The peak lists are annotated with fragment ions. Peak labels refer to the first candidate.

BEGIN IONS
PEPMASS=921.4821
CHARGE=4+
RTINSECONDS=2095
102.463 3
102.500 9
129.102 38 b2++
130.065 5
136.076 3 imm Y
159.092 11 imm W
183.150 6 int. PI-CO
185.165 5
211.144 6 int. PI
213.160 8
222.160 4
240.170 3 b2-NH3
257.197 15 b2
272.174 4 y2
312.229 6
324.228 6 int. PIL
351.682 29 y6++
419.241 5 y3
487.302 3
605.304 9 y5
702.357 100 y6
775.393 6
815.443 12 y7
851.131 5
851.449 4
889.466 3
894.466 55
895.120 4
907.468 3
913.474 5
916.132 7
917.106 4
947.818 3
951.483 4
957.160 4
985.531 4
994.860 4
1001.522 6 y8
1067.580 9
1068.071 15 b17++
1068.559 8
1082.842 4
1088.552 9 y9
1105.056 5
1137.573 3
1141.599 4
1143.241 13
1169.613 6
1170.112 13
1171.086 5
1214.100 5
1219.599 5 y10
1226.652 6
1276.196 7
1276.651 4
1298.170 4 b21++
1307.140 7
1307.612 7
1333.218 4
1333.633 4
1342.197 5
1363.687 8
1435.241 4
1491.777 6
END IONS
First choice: KKPILWYDINKSYYHKGETVMSWLPGEFPR
Estimated confidence: 90%
Formula: C175H256N42O44S | Theoretical neutral mass: 3681.8806 Da | Error: +5.1 ppm | Explained intensity: 49% | Bond coverage: 10 of 29 | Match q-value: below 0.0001 | Taxon: Akkermansia muciniphila | Order not shown by the fragments: P3-G17, E18-V20, G26-E27, P29-R30

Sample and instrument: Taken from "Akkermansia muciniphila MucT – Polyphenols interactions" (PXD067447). The material is from Akkermansia muciniphila ATCC BAA-835. Peptides were generated by digestion with trypsin. Instrument used: Orbitrap Exploris 480. Fragmentation used: HCD.